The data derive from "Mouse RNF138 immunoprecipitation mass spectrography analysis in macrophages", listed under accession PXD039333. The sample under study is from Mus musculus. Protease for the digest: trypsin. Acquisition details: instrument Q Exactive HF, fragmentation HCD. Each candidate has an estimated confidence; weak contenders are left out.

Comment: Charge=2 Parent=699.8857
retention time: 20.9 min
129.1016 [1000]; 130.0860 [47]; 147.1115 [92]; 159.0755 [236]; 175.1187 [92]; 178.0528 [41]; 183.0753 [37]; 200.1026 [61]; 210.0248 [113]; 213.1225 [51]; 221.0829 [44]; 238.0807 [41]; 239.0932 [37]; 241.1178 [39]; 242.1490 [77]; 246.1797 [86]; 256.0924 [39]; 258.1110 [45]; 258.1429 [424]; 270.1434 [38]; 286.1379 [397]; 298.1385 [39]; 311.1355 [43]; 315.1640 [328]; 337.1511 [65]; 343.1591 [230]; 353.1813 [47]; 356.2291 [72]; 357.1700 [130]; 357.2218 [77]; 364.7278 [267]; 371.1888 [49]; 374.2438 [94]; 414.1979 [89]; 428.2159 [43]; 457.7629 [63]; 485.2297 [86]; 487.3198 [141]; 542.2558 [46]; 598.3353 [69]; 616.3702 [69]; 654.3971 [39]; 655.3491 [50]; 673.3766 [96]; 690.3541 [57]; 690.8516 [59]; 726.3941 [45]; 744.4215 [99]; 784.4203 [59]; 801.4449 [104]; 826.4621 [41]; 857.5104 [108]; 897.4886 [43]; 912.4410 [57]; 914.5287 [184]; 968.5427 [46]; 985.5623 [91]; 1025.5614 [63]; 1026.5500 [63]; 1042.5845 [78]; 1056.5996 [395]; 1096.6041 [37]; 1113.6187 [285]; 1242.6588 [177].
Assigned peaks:
y1 +K 147.1115
y3 +NL 374.2438
y6 +IEG 673.3766
y10 1042.5845
y11 +A 1113.6187
y12 +E 1242.6588
b3 +GVE 286.1379
b4 +A 357.1700
b8 726.3941
b10 +IE 968.5427
b11 +G 1025.5614
y1-NH3 130.0860
y3-H2O 356.2291
y3-NH3 357.2218
y6-H2O 655.3491
y7-NH3 784.4203
y11-NH3 1096.6041
a2 129.1016
a3 258.1429
precursor-H2O²⁺ 690.8516
internal-AS 159.0755
internal-IEGN 414.1979
b11 isotope 1026.5500
Rank 1: GVEASGPKIEGNLK
Confidence: strong
Lower-ranked matches: GVEAGSPKIEGNLK [very weak]
PTMs: none
Monoisotopic mass: 1397.7514 Da
Error: +3.9 ppm
Intensity explained: 50%
Protein match: AHNAK nucleoprotein (Ahnak, E9Q616)
Taxon: Mus musculus
Specificity: one end was not made by the enzyme
Stretches of unproven order: G1-V2, S5-K8, I9-E10, N12-L13